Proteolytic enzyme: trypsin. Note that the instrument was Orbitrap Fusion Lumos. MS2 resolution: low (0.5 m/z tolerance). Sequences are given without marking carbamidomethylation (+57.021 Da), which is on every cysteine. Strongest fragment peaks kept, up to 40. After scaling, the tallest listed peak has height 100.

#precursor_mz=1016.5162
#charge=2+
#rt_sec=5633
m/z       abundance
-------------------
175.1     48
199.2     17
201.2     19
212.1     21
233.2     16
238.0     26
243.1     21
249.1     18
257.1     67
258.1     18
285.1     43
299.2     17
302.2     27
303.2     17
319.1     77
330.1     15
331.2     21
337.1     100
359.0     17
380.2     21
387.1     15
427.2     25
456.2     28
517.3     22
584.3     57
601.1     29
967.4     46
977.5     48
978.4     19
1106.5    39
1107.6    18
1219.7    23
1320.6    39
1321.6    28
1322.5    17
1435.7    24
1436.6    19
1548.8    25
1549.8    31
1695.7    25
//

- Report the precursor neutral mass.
  Mass (neutral) 2031.018 Da, computed as (m/z − 1.00728) × 2.

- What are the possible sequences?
  - AQHFIDTLEGTAFPNSKR (almost certain, 99%)

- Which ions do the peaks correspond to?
  y_1 175.1 | y_2-H2O 285.1 | y_2 303.2 | b_3-H2O 319.1 | b_3 337.1 | a_4 456.2 | y_5-NH3 584.3 | y_9 977.5 | y_9 iso1 978.4 | y_10 1106.5 | y_10 iso1 1107.6 | y_11 1219.7 | y_12 1320.6 | y_12 iso1 1321.6 | y_13 1435.7 | y_13 iso1 1436.6 | y_14 1548.8 | y_15 1695.7